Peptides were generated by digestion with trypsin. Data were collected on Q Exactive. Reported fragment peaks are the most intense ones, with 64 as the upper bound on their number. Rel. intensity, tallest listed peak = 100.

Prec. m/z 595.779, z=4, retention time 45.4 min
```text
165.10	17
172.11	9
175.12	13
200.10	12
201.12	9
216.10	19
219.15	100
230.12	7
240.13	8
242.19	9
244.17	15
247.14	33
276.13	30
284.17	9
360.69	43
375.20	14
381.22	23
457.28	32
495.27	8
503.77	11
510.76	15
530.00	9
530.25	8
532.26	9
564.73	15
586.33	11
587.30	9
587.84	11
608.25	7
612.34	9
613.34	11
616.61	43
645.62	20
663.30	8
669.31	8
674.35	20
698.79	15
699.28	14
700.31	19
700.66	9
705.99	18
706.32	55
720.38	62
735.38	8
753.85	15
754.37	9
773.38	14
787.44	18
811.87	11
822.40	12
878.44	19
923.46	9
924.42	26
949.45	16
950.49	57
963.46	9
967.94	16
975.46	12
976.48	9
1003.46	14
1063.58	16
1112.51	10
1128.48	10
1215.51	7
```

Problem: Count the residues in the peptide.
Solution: The peptide has 21 residues.

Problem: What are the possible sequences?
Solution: VFQASPEDHEKYGGDPQNPHK
Assignment confidence: 0.99

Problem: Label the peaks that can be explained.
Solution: {"a2": 219.15, "y6": 720.38, "y16^3": 616.61, "y6^2": 360.69, "b2": 247.14, "internal-FQ": 276.13, "y16^2": 924.42, "y3": 381.22, "y17^3": 645.62, "y9": 949.45, "y17^2": 967.94, "y13^2": 753.85, "y18^2": 1003.46, "b3": 375.20, "internal-QA": 200.10, "y10": 1112.51, "y2": 284.17, "internal-QA-28": 172.11, "y4": 495.27, "y18^3": 669.31}

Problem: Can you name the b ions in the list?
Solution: b2 and b3.